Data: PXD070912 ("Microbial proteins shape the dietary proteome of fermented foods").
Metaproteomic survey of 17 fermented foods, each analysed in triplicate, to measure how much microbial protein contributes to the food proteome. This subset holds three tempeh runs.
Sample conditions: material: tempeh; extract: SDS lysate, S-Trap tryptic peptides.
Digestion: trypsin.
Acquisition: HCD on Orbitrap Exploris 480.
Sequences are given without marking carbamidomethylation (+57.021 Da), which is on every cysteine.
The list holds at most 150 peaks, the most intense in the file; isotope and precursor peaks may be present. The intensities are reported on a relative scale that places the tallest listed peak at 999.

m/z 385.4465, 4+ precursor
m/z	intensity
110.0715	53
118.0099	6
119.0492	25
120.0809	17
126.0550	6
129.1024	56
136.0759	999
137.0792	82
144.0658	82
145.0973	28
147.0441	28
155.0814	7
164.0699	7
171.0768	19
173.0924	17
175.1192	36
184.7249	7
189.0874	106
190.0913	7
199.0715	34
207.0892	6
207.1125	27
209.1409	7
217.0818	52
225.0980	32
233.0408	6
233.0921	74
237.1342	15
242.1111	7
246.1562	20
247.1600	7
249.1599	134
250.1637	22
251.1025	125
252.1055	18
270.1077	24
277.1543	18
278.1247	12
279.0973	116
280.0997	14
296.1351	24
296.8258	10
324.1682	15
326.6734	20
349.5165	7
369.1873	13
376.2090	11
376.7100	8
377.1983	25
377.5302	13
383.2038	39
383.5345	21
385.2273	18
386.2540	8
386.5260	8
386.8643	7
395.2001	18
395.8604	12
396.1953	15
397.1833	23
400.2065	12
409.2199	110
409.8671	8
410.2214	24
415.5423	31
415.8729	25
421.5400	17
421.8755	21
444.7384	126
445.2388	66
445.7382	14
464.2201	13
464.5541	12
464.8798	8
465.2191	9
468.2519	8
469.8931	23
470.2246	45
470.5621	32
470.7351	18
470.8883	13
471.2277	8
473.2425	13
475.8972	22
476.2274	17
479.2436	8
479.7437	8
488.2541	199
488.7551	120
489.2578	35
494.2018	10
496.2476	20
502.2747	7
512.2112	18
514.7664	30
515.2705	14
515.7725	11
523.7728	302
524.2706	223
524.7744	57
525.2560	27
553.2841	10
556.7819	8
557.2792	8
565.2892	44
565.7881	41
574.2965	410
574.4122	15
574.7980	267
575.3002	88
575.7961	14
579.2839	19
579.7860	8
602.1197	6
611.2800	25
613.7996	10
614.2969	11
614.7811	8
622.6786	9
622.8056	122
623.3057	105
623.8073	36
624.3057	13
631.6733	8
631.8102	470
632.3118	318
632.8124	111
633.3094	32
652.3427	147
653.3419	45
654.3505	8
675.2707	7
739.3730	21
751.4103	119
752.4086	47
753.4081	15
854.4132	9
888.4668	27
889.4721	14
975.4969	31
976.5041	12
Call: IYDTASHVKDYAR (99%)
PTMs: none
Elemental formula: C68H103N19O22
Theoretical neutral mass: 1537.7525 Da
Error: +2.8 ppm
Intensity explained: 85%
Bonds covered: 11 of 12
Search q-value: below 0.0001
Order taken from the database: K9-D10
Assigned peaks:
H immonium 110.0715
Y immonium 136.0759
Y immonium isotope 137.0792
internal-TA-CO 145.0973
internal-TA-H2O 155.0814
internal-TA 173.0924
y1 175.1192
internal-DT-CO 189.0874
internal-DT-CO isotope 190.0913
internal-DT-H2O 199.0715
internal-SH-H2O 207.0892
internal-HV-CO 209.1409
internal-DT 217.0818
internal-SH 225.0980
internal-HV 237.1342
y2 246.1562
y2 isotope 247.1600
a2 249.1599
a2 isotope 250.1637
internal-YD-CO 251.1025
internal-YD-CO isotope 252.1055
b2 277.1543
internal-ASH-H2O 278.1247
internal-YD 279.0973
internal-YD isotope 280.0997
internal-ASH 296.1351
y7^3 296.8258
internal-SHV 324.1682
y5^2 326.6734
y9^3 349.5165
y6^2 376.2090
y6^2 isotope 376.7100
y10^3 383.2038
y10^3 isotope 383.5345
internal-TASH 397.1833
y3 409.2199
y3 isotope 410.2214
y11^3 421.5400
y11^3 isotope 421.8755
y7^2 444.7384
y7^2 isotope 445.2388
y7^2 2nd isotope 445.7382
y12^3 475.8972
y12^3 isotope 476.2274
y8^2 488.2541
y8^2 isotope 488.7551
y8^2 2nd isotope 489.2578
y9-H2O^2 514.7664
y9-H2O^2 isotope 515.2705
y9-H2O^2 2nd isotope 515.7725
y9^2 523.7728
y9^2 isotope 524.2706
y9^2 2nd isotope 524.7744
y10-H2O^2 565.2892
y10-H2O^2 isotope 565.7881
y10^2 574.2965
y10^2 isotope 574.7980
y10^2 2nd isotope 575.3002
y11-H2O^2 622.8056
y11-H2O^2 isotope 623.3057
y11-H2O^2 2nd isotope 623.8073
y11-H2O^2 3rd isotope 624.3057
y11^2 631.8102
y11^2 isotope 632.3118
y11^2 2nd isotope 632.8124
y11^2 3rd isotope 633.3094
y5 652.3427
y5 isotope 653.3419
y5 2nd isotope 654.3505
y6 751.4103
y6 isotope 752.4086
y6 2nd isotope 753.4081
y7 888.4668
y7 isotope 889.4721
y8 975.4969
y8 isotope 976.5041